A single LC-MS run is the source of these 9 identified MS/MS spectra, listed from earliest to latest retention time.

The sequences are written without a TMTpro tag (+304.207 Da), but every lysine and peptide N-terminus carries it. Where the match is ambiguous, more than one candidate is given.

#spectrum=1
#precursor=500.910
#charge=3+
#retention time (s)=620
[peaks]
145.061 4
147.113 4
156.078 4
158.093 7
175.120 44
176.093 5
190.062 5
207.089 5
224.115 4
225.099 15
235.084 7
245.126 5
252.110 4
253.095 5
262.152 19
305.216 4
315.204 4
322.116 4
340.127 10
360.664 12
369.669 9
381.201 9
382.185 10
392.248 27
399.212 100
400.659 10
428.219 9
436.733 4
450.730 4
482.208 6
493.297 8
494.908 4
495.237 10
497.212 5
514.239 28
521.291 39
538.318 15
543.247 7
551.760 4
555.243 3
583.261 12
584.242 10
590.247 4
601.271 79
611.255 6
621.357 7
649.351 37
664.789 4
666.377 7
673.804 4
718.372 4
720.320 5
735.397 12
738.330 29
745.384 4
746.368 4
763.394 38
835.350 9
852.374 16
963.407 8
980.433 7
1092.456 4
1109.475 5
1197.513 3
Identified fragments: y1 at 175.120, y2 at 262.152, y3 at 399.212, y4 at 514.239, y5 at 601.271, y6 at 738.330, y6^2 at 369.669, y7 at 852.374, y8 at 980.433, y9 at 1109.475, y9^2 at 555.243, b1 at 392.248, b2 at 521.291, b3 at 649.351, b4 at 763.394, b5^2 at 450.730, b7^2 at 551.760, y1-17 at 158.093, y2-17 at 245.126, y3-18 at 381.201, y3-17 at 382.185, y4-17 at 497.212, y5-18 at 583.261, y5-17 at 584.242, y6-18 at 720.320, y6-18^2 at 360.664, y7-17 at 835.350, y8-17 at 963.407, y8-17^2 at 482.208, y9-17 at 1092.456, b4-18 at 745.384, b4-17 at 746.368, b7-17^2 at 543.247, a2 at 493.297, a3 at 621.357, a4 at 735.397, precursor-18^3 at 494.908, precursor-17^3 at 495.237, int(HS-18) at 207.089, int(NH-28) at 224.115, int(HS) at 225.099, int(NH) at 252.110, int(DH) at 253.095, int(HSD-18) at 322.116, int(HSD) at 340.127, whole tag at 305.216
Possible peptides:
1. SEQNHSDHSR	99%

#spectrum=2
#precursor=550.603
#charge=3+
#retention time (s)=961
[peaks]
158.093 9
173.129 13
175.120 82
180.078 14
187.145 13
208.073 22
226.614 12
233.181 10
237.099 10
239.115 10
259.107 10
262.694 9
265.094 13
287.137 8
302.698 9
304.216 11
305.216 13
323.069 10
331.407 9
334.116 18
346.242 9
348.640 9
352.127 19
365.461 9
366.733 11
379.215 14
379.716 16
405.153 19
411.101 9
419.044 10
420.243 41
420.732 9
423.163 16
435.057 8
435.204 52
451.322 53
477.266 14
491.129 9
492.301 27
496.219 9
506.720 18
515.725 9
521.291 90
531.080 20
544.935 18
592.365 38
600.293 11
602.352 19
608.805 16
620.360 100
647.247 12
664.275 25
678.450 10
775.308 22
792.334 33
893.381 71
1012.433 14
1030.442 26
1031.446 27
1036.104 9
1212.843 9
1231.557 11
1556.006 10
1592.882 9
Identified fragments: y1 at 175.120, y3 at 435.204, y5 at 664.275, y6 at 792.334, y7 at 893.381, y8 at 1030.442, y8^2 at 515.725, b1 at 420.243, b2 at 521.291, b3 at 620.360, b4^2 at 379.215, y1-17 at 158.093, y2-17 at 287.137, y5-17 at 647.247, y6-17 at 775.308, y8-18 at 1012.433, y8-18^2 at 506.720, b3-18 at 602.352, b5-18^2 at 420.732, a3 at 592.365, int(HT) at 239.115, whole tag at 305.216, y8+i at 1031.446
Possible peptides:
1. DTVHTQNDMER	99%

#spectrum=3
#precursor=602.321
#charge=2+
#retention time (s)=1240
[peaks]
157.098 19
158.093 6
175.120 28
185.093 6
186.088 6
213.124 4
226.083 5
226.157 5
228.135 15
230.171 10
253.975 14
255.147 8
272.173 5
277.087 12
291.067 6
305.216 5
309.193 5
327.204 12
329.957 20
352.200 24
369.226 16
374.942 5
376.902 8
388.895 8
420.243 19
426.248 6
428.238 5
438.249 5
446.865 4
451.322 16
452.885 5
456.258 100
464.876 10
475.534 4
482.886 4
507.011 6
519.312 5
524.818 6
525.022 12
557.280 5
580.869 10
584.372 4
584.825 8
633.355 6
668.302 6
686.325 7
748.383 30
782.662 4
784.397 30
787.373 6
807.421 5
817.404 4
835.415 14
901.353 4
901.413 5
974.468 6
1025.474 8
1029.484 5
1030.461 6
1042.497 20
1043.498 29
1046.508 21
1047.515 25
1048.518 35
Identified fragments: y1 at 175.120, y2 at 272.173, y3 at 369.226, y4 at 456.258, y7 at 784.397, b1 at 420.243, b2 at 519.312, b3 at 633.355, b4 at 748.383, b5 at 835.415, y1-17 at 158.093, y2-17 at 255.147, y3-17 at 352.200, y4-18 at 438.249, y6-17 at 668.302, b5-18 at 817.404, a5 at 807.421, int(SP-28) at 157.098, int(SP) at 185.093, whole tag at 305.216
Possible peptides:
1. DVNDSPPR	99%

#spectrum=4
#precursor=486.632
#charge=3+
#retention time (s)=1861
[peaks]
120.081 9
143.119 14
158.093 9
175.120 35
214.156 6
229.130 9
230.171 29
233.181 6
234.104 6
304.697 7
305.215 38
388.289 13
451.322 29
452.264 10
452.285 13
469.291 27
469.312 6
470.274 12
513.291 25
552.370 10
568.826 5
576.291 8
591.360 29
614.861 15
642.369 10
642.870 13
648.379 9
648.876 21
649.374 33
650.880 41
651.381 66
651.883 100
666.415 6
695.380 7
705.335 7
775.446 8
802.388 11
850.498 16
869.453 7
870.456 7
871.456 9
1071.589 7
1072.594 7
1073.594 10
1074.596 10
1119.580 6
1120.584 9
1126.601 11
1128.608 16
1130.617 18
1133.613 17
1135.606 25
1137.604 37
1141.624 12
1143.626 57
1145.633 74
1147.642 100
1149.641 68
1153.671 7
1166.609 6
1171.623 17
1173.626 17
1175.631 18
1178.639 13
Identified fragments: y1 at 451.322, y2 at 552.370, y3 at 666.415, y5 at 850.498, b1 at 452.285, b2^2 at 304.697, b2-17 at 591.360, b4-17 at 775.446, imm(F) at 120.081, whole tag at 305.215
Possible peptides:
1. FRPSNTK	90%

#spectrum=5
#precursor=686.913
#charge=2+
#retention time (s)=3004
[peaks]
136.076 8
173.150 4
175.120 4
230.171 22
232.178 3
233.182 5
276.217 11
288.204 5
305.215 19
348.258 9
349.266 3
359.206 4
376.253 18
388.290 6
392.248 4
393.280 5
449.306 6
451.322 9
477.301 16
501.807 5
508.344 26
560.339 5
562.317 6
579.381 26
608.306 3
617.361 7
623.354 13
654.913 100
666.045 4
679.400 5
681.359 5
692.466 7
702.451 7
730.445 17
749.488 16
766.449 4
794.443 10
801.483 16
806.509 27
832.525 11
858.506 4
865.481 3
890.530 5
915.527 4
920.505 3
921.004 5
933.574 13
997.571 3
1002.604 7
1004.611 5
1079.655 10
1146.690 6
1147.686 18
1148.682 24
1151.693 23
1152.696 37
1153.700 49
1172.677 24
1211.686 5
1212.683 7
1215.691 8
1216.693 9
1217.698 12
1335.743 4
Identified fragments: y1 at 451.322, y2 at 508.344, y3 at 579.381, y4 at 692.466, y5 at 749.488, y7 at 997.571, b1 at 376.253, b2 at 477.301, b4 at 681.359, b5 at 794.443, b6 at 865.481, y6-64 at 832.525, y7-64 at 933.574, b3-64 at 560.339, b4-64 at 617.361, b5-64 at 730.445, b6-64 at 801.483, b7-64 at 858.506, a1 at 348.258, a2 at 449.306, a5 at 766.449, precursor-64^2 at 654.913, whole tag at 305.215
Possible peptides:
1. ATM(ox)GLAGK	99%

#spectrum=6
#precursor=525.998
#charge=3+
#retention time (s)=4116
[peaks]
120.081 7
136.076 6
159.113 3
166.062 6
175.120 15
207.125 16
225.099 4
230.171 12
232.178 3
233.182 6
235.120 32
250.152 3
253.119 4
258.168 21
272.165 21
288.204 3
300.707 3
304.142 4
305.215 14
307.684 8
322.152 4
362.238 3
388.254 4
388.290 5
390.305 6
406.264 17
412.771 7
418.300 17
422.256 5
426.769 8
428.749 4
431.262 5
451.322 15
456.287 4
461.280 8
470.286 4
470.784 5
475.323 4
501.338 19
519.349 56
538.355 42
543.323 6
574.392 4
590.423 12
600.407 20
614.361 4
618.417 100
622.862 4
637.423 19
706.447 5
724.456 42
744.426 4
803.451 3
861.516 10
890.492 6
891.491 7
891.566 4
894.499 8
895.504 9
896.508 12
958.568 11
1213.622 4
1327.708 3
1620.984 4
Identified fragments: y1 at 451.322, y2 at 538.355, y3 at 637.423, y4 at 724.456, y5 at 861.516, y5^2 at 431.262, y6 at 958.568, b1 at 418.300, b2 at 519.349, b3 at 618.417, b5^2 at 426.769, b6^2 at 470.286, y4-18 at 706.447, y5-18^2 at 422.256, y6-18^2 at 470.784, b2-18 at 501.338, b3-18 at 600.407, b6-18^2 at 461.280, a1 at 390.305, a3 at 590.423, int(PH-28) at 207.125, int(HS) at 225.099, int(PH) at 235.120, int(PHS-18) at 304.142, int(PHS) at 322.152, whole tag at 305.215
Possible peptides:
1. ITVPHSVSK	99%

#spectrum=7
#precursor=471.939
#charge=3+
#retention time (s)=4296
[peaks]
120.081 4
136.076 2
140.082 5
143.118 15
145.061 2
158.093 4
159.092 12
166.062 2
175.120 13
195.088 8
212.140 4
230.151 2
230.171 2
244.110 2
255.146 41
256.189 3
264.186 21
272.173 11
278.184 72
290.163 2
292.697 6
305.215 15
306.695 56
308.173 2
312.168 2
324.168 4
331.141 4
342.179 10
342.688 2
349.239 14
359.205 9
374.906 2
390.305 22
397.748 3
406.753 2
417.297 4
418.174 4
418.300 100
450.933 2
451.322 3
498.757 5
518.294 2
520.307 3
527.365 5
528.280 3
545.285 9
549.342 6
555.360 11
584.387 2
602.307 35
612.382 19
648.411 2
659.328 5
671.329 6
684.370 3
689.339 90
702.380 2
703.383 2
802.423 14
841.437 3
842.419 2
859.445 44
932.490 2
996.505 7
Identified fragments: y1 at 175.120, y2 at 272.173, y3 at 359.205, y4 at 545.285, y5 at 602.307, y6 at 689.339, y7 at 802.423, y8 at 859.445, y9 at 996.505, y9^2 at 498.757, b1 at 418.300, b2 at 555.360, b2^2 at 278.184, b3 at 612.382, b3^2 at 306.695, b5^2 at 406.753, y1-17 at 158.093, y2-17 at 255.146, y3-17 at 342.179, y6-18 at 671.329, y8-18 at 841.437, y8-17 at 842.419, b5-18^2 at 397.748, a1 at 390.305, a2 at 527.365, a3 at 584.387, int(SG) at 145.061, int(HG) at 195.088, int(GW) at 244.110, int(HGI) at 308.173, int(SGW) at 331.141, int(SGWS) at 418.174, imm(W) at 159.092, whole tag at 305.215
Possible peptides:
1. LHGISGWSPR	99%

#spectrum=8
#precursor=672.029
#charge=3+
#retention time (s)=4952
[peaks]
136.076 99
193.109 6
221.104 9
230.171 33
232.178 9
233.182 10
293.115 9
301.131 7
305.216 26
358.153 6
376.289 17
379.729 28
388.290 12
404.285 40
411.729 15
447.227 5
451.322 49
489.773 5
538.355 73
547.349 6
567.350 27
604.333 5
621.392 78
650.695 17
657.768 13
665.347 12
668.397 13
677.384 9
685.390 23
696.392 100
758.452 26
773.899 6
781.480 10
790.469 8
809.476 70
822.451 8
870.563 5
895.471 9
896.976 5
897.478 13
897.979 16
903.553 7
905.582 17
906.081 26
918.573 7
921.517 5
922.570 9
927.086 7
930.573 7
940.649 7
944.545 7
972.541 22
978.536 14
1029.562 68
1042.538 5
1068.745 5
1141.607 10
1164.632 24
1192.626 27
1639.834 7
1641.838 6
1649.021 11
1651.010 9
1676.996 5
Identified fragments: y1 at 451.322, y2 at 538.355, y3 at 685.390, y4 at 822.451, y4^2 at 411.729, y6 at 1042.538, b1 at 404.285, b2 at 567.350, b3 at 696.392, b4 at 809.476, b5 at 972.541, b6 at 1029.562, b7 at 1192.626, b8^2 at 665.347, y3-64 at 621.392, y4-64 at 758.452, y4-64^2 at 379.729, y5-64 at 921.517, y6-64 at 978.536, y7-64 at 1141.607, a1 at 376.289, a3 at 668.397, a4 at 781.480, a5 at 944.545, a7 at 1164.632, precursor-64^3 at 650.695, int(YE) at 293.115, int(YH) at 301.131, int(GYH) at 358.153, imm(Y) at 136.076, whole tag at 305.216
Possible peptides:
1. VYEIYGYHM(ox)SK	99%

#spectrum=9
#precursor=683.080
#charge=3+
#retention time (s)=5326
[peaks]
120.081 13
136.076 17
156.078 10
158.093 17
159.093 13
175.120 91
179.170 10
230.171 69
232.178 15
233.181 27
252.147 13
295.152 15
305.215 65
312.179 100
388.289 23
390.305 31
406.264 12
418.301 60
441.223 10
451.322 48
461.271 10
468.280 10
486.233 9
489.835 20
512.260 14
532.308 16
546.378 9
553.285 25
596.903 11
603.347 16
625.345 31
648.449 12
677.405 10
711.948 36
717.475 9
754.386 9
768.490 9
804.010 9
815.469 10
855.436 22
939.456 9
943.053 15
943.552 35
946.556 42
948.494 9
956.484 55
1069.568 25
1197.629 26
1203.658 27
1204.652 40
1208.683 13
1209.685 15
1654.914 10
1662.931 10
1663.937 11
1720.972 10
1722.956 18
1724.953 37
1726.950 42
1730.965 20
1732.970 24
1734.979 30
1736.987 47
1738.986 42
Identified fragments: y1 at 175.120, y2 at 312.179, y3 at 441.223, y4 at 512.260, y5 at 625.345, y6 at 754.386, y7 at 855.436, y8 at 956.484, y9 at 1069.568, y10 at 1197.629, y11^2 at 815.469, b1 at 418.301, b3^2 at 489.835, b4^2 at 546.378, b5^2 at 596.903, b7^2 at 711.948, b8^2 at 768.490, b9^2 at 804.010, y1-17 at 158.093, y2-17 at 295.152, y8-17 at 939.456, a1 at 390.305, precursor-17^3 at 677.405, whole tag at 305.215
Possible peptides:
1. LKQITTELAEHR	99%

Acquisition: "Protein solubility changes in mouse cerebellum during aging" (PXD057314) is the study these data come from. Taxon: Mus musculus. The study examines how protein solubility in mouse cerebellum changes with age, profiling soluble and insoluble (insolubilome) tissue fractions. Samples were pooled in one 18-plex TMT set, and each run is one basic pH reverse phase fraction of that pooled mix. Sample details: run type: fraction series; material: cerebellum; fraction: 20. Digestion of the proteins employed trypsin. Instrument: Orbitrap Exploris 480; fragmentation: HCD.